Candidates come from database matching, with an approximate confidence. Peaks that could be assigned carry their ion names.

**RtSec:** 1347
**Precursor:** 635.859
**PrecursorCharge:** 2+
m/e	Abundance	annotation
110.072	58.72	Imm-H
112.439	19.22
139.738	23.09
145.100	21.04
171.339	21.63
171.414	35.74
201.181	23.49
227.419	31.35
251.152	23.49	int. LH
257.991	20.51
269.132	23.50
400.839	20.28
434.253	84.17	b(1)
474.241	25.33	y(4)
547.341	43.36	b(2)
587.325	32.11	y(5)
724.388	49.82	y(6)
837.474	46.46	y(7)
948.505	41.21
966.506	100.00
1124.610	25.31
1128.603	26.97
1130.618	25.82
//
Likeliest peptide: [+304.2054]-ELHIQGNR
P(correct): 0.95
PTMs: an iTRAQ 8-plex tag on the N-terminus | Chemical formula: C47[13C]7H91N18[15N]O16 | Monoisotopic mass: 1269.7096 Da | Backbone bonds with an ion: 4 of 7 | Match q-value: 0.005 | Measured neutral mass: 1269.703 Da

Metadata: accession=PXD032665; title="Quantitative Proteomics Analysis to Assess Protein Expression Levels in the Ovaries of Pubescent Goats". Sampled organism(s): Capra hircus. Conditions of this sample: strain: Anhui white goat; material: ovary; itraq mix: prepubertal and pubertal ovaries. The protein sample was treated with trypsin for digestion. Mass spectrometer used: Q Exactive HF.